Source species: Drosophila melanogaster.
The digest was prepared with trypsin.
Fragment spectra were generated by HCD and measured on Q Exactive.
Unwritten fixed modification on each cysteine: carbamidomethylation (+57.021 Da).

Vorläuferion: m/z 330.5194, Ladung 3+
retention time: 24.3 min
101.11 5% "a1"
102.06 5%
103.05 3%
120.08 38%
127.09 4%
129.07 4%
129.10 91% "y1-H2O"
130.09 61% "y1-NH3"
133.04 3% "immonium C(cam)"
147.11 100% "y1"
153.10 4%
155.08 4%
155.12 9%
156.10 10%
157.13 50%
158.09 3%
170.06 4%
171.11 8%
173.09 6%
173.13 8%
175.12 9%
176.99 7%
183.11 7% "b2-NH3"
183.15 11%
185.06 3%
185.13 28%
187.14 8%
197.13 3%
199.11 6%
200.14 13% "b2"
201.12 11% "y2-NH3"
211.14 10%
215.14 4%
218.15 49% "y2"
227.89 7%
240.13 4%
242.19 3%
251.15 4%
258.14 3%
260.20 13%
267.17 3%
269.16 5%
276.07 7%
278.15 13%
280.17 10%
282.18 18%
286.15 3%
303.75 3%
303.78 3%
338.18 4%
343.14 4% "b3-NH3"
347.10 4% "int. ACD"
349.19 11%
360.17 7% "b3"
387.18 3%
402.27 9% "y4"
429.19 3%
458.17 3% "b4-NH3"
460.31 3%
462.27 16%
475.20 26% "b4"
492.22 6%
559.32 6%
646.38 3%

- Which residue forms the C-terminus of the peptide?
  Lysine, K.

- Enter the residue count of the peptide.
  The peptide is 9 residues long.

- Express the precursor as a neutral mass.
  988.536 Da = 3 × (m/z − 1.00728).

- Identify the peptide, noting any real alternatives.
  KACDIALAK
Estimated confidence: 99%

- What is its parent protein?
  Apolipophorins (apolpp, Q9V496), residues 2992 to 3000.

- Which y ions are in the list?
  y1, y2 and y4.

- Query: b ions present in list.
  b2, b3 and b4.